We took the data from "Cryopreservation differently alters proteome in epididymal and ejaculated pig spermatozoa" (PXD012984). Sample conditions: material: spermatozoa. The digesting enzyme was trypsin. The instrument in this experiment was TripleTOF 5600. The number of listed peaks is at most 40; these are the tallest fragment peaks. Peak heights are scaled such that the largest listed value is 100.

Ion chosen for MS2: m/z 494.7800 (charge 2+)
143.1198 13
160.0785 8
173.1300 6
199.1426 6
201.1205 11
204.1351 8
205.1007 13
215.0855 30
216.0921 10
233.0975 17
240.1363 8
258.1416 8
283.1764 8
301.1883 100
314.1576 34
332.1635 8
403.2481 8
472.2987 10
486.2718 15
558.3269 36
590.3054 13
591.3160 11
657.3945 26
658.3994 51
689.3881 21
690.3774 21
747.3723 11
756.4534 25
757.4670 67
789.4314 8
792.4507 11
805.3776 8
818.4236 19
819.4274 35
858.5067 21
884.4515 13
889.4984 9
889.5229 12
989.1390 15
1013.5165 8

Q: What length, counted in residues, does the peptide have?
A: Length: 10 residues.

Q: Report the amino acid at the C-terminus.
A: That is lysine (K).

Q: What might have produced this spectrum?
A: MTVVSAVPGK (0.99)

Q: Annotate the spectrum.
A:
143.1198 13 unknown
160.0785 8 unknown
173.1300 6 unknown
199.1426 6 unknown
201.1205 11 unknown
204.1351 8 y2
205.1007 13 a2
215.0855 30 b2-H2O
216.0921 10 unknown
233.0975 17 b2
240.1363 8 unknown
258.1416 8 unknown
283.1764 8 y3-H2O
301.1883 100 y3
314.1576 34 b3-H2O
332.1635 8 b3
403.2481 8 unknown
472.2987 10 unknown
486.2718 15 precursor-NH3²⁺
558.3269 36 y6
590.3054 13 unknown
591.3160 11 unknown
657.3945 26 y7
658.3994 51 unknown
689.3881 21 unknown
690.3774 21 unknown
747.3723 11 unknown
756.4534 25 unknown
757.4670 67 unknown
789.4314 8 unknown
792.4507 11 unknown
805.3776 8 unknown
818.4236 19 unknown
819.4274 35 unknown
858.5067 21 unknown
884.4515 13 unknown
889.4984 9 unknown
889.5229 12 unknown
989.1390 15 unknown
1013.5165 8 unknown